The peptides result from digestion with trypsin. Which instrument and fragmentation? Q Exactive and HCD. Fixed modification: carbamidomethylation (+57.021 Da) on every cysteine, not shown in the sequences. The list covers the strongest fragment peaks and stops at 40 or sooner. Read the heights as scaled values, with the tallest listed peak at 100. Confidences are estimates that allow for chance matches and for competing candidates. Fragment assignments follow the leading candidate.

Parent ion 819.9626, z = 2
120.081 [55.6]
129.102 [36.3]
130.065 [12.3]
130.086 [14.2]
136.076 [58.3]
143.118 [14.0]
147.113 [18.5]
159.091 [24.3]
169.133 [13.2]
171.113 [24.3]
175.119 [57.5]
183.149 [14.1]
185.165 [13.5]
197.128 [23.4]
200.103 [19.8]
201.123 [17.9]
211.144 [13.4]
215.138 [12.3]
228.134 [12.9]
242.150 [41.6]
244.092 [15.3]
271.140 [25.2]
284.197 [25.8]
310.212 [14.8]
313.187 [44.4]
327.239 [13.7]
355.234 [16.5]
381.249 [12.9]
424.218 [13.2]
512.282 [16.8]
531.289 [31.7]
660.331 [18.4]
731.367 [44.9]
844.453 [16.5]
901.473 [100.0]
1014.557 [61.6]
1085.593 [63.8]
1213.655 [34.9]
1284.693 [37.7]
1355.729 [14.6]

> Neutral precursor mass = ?
Neutral mass: 1637.911 Da; formula: (m/z − 1.00728) × 2.

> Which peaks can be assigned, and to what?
{"y1": 175.119, "y5": 531.289, "y6": 660.331, "y7": 731.367, "y8": 844.453, "y9": 901.473, "y10": 1014.557, "y11": 1085.593, "y12": 1213.655, "y13": 1284.693, "y14": 1355.729, "b2": 171.113, "b3": 284.197, "b4": 355.234, "a2": 143.118, "a4": 327.239, "internal AQ": 200.103, "internal GIA": 242.150, "internal AAQ": 271.140, "internal QAL": 313.187}

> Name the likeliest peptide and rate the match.
IGIAAQALGIAEGALDR
Probability: 85%
Could also be: IGIAAQALGLAEGALDR (prob. 10%)

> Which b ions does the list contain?
b2, b3 and b4.